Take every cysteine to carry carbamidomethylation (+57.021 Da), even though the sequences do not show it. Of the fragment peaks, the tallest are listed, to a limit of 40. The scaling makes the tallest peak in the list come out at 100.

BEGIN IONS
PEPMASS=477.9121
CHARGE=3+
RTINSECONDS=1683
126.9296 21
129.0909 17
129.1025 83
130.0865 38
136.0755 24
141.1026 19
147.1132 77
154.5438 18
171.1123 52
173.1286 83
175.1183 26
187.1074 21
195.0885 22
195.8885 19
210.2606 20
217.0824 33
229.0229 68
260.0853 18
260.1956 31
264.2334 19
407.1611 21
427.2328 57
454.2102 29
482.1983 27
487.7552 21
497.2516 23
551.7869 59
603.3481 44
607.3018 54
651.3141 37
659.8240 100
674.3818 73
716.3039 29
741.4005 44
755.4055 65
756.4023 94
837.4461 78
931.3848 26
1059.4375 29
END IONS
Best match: LSEAGHYASQQIK (confident)
PTMs: none
Formula: C62H98N18O21
Theoretical neutral mass: 1430.7154 Da
Explained intensity: 53%
Bond coverage: 8 of 12
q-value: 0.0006
Species: Homo sapiens
Measured neutral mass: 1430.714 Da
Stretches of unproven order: S2-E3, A4-G5, S9-Q11
Interpreted peaks: [(147.1132, "y1 +K"), (260.1956, "y2 +I"), (603.3481, "y5 +SQQ"), (674.3818, "y6 +A"), (837.4461, "y7 +Y"), (487.7552, "y8²⁺ +H"), (551.7869, "y10²⁺ +AG"), (659.8240, "y12²⁺ +SE"), (129.1025, "y1-H2O"), (130.0865, "y1-NH3"), (607.3018, "y11-H2O²⁺"), (651.3141, "y12-NH3²⁺"), (173.1286, "a2"), (195.0885, "internal GH"), (217.0824, "internal SE"), (136.0755, "Y immonium")]

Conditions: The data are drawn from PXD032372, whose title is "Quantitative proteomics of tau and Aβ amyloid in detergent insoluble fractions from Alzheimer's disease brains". The sample was obtained from Homo sapiens. Sample details: material: frontal cortex; clinical group: Alzheimer's disease. Digestion was done with trypsin. Fragment spectra were generated by HCD and measured on Orbitrap Eclipse.